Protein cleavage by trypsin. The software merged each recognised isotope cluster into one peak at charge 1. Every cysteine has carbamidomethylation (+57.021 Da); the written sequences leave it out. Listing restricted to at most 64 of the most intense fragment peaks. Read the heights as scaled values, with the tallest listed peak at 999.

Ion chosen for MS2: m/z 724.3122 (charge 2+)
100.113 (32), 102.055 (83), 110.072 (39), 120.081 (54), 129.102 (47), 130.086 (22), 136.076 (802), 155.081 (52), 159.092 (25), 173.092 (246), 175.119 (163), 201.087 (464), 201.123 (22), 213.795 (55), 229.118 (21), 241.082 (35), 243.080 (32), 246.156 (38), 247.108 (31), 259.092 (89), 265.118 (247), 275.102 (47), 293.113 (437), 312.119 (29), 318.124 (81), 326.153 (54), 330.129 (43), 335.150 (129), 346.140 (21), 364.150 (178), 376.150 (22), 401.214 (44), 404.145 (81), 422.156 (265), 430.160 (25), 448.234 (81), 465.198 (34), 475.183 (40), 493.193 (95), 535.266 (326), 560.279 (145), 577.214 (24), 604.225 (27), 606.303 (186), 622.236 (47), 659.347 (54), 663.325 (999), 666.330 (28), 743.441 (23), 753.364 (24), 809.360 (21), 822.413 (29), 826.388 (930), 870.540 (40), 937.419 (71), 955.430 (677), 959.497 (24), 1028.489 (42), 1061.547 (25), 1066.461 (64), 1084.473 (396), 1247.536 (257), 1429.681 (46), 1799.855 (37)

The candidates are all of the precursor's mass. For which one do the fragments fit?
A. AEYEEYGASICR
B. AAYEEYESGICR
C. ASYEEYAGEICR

Chosen: A (AEYEEYGASICR).

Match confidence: near certain
Fragment ions:
102.055 imm E
136.076 imm Y
173.092 a2
175.119 y1
201.087 b2
201.123 int(SI)
241.082 int(EE-H2O)
259.092 int(EE)
265.118 int(EY-CO)
275.102 int(EY-H2O)
293.113 int(EY)
318.124 y2-NH3
335.150 y2
346.140 b3-H2O
364.150 b3
404.145 int(EYE-H2O)
422.156 int(EYE)
448.234 y3
465.198 a4
475.183 b4-H2O
493.193 b4
535.266 y4
604.225 b5-H2O
606.303 y5
622.236 b5
663.325 y6
809.360 y7-NH3
826.388 y7
937.419 y8-H2O
955.430 y8
1066.461 y9-H2O
1084.473 y9
1247.536 y10